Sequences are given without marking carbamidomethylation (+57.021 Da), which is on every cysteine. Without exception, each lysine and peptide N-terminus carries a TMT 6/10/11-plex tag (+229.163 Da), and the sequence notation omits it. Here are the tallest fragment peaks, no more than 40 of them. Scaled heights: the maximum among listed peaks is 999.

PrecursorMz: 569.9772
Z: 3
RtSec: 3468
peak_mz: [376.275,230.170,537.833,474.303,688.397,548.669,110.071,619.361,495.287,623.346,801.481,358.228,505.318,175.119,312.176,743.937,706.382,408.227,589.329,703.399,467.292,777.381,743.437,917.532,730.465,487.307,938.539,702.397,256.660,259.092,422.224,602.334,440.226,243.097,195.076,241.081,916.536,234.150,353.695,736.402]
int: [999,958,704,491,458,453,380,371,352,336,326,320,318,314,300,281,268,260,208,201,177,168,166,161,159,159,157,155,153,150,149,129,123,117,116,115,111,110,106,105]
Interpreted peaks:
175.119 → y1 +R
474.303 → y4 +SIV
589.329 → y5 +D
688.397 → y6 +V
801.481 → y7 +L
938.539 → y8 +H
358.228 → b1 +Q
495.287 → b2 +H
623.346 → b3 +Q
312.176 → b3²⁺
706.382 → b4-CH4SO
467.292 → a2
110.071 → imm H
230.170 → intact tag
Leading candidate: QHQM[Oxidation]HLVDSIVR, secure
Molecular formula: C70[13C]4H123N22[15N]O21S; Theoretical neutral mass: 1706.9089 Da; Mass error: +0.5 ppm; Explained intensity: 46%; Cleavages seen: 9 of 11; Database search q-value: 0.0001; Observed mass: 1706.910 Da; Order not shown by the fragments: S9-V11

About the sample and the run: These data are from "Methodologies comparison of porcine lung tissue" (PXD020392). The sample comes from Sus scrofa domesticus. Proteolytic enzyme: trypsin. Fragmentation was carried out by HCD, with Orbitrap Fusion Lumos as the instrument.